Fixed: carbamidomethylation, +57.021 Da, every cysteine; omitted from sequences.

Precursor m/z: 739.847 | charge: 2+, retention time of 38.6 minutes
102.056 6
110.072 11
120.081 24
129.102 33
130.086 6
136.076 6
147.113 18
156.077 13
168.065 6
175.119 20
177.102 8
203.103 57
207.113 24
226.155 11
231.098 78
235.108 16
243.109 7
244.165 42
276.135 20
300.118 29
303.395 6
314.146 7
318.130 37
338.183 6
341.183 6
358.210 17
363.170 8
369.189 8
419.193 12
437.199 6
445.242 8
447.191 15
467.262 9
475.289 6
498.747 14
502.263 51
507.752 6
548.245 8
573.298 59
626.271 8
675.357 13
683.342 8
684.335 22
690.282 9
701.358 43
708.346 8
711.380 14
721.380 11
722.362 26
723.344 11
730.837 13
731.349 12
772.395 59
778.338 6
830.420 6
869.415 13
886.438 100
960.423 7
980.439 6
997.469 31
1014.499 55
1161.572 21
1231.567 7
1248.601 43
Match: TESFQNAQAGSNPK, probability 0.99
Modified residues: none
Cleavages seen: 12 of 13
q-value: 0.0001
Protein: A-kinase anchor protein 1, mitochondrial (AKAP1, Q92667)
Protein's organism: Homo sapiens
Order not fixed by the main ion series: T1-E2
Peak labels:
102.056	immonium E
120.081	immonium F
129.102	y1-H2O
130.086	y1-NH3
147.113	y1
203.103	a2
207.113	internal SF-CO
226.155	y2-H2O
231.098	b2
235.108	internal SF
243.109	internal QN
244.165	y2
276.135	internal FQ
300.118	b3-H2O
314.146	internal QNA
318.130	b3
341.183	y3-NH3
358.210	y3
363.170	internal SFQ
445.242	y4
447.191	b4-H2O
498.747	y10-H2O++
502.263	y5
507.752	y10++
573.298	y6
683.342	y7-H2O
684.335	y7-NH3
690.282	b6-NH3
701.358	y7
730.837	prec-H2O++
772.395	y8
778.338	b7
869.415	y9-NH3
886.438	y9
997.469	y10-NH3
1014.499	y10
1161.572	y11
1231.567	y12-NH3
1248.601	y12

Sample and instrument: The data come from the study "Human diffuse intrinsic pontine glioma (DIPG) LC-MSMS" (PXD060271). The sample was taken from Homo sapiens. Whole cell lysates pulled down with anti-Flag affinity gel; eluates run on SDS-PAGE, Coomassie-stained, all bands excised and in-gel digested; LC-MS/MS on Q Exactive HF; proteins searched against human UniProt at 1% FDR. Sample details: material: cells; extract: anti-Flag immunoprecipitation. Digestion protease: trypsin. Fragmentation was carried out by HCD, with Q Exactive HF as the instrument.